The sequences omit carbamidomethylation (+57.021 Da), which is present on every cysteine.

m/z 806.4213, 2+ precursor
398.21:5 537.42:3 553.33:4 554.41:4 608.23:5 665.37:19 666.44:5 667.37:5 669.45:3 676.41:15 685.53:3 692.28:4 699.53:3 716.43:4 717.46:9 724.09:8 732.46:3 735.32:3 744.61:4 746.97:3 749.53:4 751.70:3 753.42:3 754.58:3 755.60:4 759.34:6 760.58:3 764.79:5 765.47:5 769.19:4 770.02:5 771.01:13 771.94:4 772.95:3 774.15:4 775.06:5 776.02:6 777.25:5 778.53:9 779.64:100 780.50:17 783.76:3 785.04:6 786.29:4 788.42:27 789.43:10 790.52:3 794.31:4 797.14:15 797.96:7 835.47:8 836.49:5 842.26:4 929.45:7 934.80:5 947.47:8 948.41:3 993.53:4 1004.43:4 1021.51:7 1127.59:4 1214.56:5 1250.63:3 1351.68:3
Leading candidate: FLTGGDGEGIGPLPGPK
Estimated probability: 99%
Modified residues: none; Mass error: -1.5 ppm; Intensity explained: 24%; Cleavages seen: 8 of 16; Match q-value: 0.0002; Precursor neutral mass: 1610.828 Da
Peak annotations:
| m/z | ion |
|---|---|
| 665.37 | y7 |
| 676.41 | y15²⁺ |
| 797.14 | precursor-H2O²⁺ |
| 778.53 | y8 |
| 835.47 | y9 |
| 1021.51 | y11 |
| 929.45 | b10-H2O |
| 759.34 | b8-H2O |
| 666.44 | y7+i |
| 836.49 | y9+i |
| 1214.56 | b13 |
| 398.21 | y4 |
| 1004.43 | b11 |
| 1351.68 | y15 |
| 1250.63 | y14 |

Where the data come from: Protease used: trypsin. Peptide fragmentation: CID. The fragment scans are low resolution (about ±0.5 m/z).